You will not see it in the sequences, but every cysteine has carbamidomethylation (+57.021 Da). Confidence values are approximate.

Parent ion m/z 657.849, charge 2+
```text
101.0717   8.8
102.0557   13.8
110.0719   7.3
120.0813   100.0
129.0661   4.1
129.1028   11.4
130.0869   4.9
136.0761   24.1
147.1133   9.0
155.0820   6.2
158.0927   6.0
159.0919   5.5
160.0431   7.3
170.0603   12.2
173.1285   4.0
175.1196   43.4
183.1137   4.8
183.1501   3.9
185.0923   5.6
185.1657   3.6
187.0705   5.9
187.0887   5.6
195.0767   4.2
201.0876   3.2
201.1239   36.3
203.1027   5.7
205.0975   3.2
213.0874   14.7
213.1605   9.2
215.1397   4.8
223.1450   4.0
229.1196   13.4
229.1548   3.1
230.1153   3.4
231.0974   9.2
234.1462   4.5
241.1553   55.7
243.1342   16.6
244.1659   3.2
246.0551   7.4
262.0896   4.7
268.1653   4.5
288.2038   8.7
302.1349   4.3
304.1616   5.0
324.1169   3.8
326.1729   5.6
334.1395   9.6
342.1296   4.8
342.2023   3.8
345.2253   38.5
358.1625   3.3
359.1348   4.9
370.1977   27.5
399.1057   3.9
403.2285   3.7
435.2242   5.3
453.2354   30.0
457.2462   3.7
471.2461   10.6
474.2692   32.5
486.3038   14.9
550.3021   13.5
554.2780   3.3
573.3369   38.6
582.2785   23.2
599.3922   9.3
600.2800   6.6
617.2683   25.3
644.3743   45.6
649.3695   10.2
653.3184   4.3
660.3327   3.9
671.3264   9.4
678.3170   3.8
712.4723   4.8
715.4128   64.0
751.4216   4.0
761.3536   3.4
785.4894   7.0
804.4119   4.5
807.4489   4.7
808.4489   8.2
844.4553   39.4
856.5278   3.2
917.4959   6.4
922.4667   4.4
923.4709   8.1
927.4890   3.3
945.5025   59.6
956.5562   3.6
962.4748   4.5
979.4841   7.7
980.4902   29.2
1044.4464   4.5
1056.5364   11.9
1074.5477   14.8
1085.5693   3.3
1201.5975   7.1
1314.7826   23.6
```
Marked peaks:
y1 +K: 147.1133
y4 +QQA: 474.2692
y6 +GL: 644.3743
y7 +A: 715.4128
y8 +E: 844.4553
b2 +LD: 229.1196
b3 +E: 358.1625
b4 +L: 471.2461
b6 +EA: 671.3264
y1-H2O: 129.1028
y1-NH3: 130.0869
y4-NH3: 457.2462
b4-H2O: 453.2354
b5-H2O: 582.2785
b6-H2O: 653.3184
a2: 201.1239
imm(Q): 101.0717
imm(E): 102.0557
Match: LDELEAGLQQAK
Conf.: 45%
Lower-ranked matches: LDELEGALQQAK [30%]
Two adjacent residues could be the other way round.
Neutral mass: 1313.683 Da

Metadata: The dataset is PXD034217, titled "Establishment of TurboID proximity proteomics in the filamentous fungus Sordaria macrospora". Sample origin: Sordaria macrospora. The sample was digested using trypsin. Spectrometer: Q Exactive HF. Fragments with a clear isotope pattern were recalculated as singly charged ions.